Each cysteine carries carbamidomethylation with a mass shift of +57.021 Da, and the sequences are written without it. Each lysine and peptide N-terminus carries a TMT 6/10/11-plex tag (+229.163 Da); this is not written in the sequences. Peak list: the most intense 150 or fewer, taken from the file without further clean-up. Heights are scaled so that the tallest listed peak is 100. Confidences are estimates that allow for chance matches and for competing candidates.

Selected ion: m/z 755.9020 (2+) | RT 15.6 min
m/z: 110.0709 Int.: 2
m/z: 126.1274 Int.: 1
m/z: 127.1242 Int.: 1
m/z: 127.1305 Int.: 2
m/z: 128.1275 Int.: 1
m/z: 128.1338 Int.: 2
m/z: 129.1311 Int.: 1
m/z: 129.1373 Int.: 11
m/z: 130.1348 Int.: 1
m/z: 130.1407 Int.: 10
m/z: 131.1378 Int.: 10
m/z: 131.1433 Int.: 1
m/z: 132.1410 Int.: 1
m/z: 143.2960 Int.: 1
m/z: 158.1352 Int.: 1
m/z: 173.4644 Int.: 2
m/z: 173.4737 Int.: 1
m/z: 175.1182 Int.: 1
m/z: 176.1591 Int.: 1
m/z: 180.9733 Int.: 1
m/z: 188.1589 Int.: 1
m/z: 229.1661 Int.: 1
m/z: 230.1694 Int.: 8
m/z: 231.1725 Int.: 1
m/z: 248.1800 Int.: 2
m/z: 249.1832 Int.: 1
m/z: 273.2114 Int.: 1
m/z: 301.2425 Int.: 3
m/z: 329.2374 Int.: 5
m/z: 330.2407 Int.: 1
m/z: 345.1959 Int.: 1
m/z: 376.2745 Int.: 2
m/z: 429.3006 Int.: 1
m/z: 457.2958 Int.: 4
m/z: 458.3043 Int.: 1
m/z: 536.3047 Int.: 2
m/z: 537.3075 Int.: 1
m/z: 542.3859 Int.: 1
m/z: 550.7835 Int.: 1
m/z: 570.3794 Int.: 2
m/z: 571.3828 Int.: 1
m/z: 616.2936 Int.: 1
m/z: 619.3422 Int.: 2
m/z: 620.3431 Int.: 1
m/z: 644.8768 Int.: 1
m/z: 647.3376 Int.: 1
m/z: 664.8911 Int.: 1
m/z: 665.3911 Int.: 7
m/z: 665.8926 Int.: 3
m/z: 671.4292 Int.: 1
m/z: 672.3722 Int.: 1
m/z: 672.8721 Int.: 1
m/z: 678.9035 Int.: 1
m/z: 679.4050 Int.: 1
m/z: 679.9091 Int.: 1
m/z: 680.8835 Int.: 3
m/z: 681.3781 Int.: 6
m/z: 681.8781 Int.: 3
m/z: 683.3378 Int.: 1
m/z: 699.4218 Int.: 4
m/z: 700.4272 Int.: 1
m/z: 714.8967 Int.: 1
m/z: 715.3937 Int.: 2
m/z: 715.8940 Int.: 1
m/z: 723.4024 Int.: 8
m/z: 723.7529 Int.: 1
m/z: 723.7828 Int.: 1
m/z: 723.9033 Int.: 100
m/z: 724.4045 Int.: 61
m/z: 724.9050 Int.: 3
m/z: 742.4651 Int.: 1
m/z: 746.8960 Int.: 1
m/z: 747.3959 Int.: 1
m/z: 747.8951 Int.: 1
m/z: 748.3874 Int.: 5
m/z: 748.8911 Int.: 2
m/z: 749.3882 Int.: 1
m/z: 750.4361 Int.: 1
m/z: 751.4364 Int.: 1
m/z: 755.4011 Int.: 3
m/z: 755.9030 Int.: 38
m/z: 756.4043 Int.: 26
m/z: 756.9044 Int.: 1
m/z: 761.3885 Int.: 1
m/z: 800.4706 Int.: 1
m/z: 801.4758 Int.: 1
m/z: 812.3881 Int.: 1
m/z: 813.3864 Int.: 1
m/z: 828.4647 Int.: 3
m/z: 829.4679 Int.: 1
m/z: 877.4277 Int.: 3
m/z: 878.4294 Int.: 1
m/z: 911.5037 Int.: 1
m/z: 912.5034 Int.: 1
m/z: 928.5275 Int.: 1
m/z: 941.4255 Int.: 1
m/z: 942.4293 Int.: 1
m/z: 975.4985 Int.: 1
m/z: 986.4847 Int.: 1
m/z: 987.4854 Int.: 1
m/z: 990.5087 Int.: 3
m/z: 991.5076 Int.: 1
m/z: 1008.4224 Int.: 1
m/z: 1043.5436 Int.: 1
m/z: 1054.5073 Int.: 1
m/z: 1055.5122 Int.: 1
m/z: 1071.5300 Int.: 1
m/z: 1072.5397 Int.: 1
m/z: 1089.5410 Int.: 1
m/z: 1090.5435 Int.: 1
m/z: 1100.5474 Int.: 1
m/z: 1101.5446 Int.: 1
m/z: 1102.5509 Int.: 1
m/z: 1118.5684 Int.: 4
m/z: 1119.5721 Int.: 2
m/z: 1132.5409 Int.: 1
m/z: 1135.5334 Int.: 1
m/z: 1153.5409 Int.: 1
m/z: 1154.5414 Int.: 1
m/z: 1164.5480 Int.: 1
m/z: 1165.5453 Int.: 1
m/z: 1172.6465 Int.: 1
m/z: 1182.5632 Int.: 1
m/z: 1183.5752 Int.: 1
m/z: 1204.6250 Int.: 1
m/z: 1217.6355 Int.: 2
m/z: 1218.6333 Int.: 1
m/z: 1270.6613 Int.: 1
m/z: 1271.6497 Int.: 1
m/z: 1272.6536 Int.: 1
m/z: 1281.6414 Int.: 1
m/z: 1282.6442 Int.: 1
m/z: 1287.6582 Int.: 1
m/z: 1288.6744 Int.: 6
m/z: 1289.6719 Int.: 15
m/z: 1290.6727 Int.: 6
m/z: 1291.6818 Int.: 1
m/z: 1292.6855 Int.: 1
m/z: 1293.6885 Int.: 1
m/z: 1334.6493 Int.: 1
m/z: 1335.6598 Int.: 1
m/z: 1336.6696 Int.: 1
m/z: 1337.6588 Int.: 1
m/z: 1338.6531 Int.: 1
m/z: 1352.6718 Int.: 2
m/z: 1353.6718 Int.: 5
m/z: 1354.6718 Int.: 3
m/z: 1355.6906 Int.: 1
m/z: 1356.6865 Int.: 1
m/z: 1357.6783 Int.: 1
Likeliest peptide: VQLEEM(+15.99)CK (confidence 0.90)
Modified residues: oxidation on M6
Elemental formula: C58[13C]8H113N13[15N]2O20S2
Calculated monoisotopic mass: 1509.7937 Da
Error: -2.8 ppm
Explained intensity: 75%
Backbone bonds with an ion: 7 of 7
Source protein: Alcohol dehydrogenase-like protein (CTHT_0049370, G0SB93)
Residues: 297-304
Observed mass: 1509.789 Da
Residues the ladder does not order: none
Peak annotations:
| m/z | ion |
|---|---|
| 126.1274 | reporter ion |
| 127.1242 | reporter ion |
| 127.1305 | reporter ion |
| 128.1275 | reporter ion |
| 128.1338 | reporter ion |
| 129.1311 | reporter ion |
| 129.1373 | reporter ion |
| 130.1348 | reporter ion |
| 130.1407 | reporter ion |
| 131.1378 | reporter ion |
| 131.1433 | reporter ion |
| 132.1410 | reporter ion 13C |
| 230.1694 | tag ion |
| 231.1725 | tag ion 13C |
| 301.2425 | a1 |
| 329.2374 | b1 |
| 330.2407 | b1 13C |
| 376.2745 | y1 |
| 429.3006 | a2 |
| 457.2958 | b2 |
| 536.3047 | y2 |
| 537.3075 | y2 13C |
| 542.3859 | a3 |
| 570.3794 | b3 |
| 571.3828 | b3 13C |
| 619.3422 | y3-CH4SO |
| 620.3431 | y3-CH4SO 13C |
| 671.4292 | a4 |
| 683.3378 | y3 |
| 699.4218 | b4 |
| 700.4272 | b4 13C |
| 723.9033 | p-CH4SO++ |
| 724.4045 | p-CH4SO++ 13C |
| 724.9050 | p-CH4SO++ 13C2 |
| 746.8960 | p-H2O++ |
| 747.3959 | p-H2O++ 13C |
| 747.8951 | p-H2O++ 13C2 |
| 748.3874 | y4-CH4SO |
| 749.3882 | y4-CH4SO 13C |
| 755.9030 | p++ |
| 756.4043 | p++ 13C |
| 756.9044 | p++ 13C2 |
| 800.4706 | a5 |
| 801.4758 | a5 13C |
| 812.3881 | y4 |
| 813.3864 | y4 13C |
| 828.4647 | b5 |
| 829.4679 | b5 13C |
| 877.4277 | y5-CH4SO |
| 878.4294 | y5-CH4SO 13C |
| 911.5037 | b6-CH4SO |
| 912.5034 | b6-CH4SO 13C |
| 941.4255 | y5 |
| 942.4293 | y5 13C |
| 975.4985 | b6 |
| 990.5087 | y6-CH4SO |
| 991.5076 | y6-CH4SO 13C |
| 1054.5073 | y6 |
| 1055.5122 | y6 13C |
| 1071.5300 | b7-CH4SO |
| 1072.5397 | b7-CH4SO 13C |
| 1118.5684 | y7-CH4SO |
| 1119.5721 | y7-CH4SO 13C |
| 1135.5334 | b7 |
| 1164.5480 | y7-H2O |
| 1165.5453 | y7-NH3 |
| 1182.5632 | y7 |
| 1183.5752 | y7 13C |

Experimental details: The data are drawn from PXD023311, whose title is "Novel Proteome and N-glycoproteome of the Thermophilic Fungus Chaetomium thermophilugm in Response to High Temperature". Sampled organism(s): Thermochaetoides thermophila. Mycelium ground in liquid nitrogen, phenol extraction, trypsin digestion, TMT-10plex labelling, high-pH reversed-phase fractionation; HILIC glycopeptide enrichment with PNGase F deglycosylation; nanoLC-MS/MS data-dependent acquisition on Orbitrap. The protein sample was treated with trypsin for digestion. Acquired on Q Exactive Plus with HCD.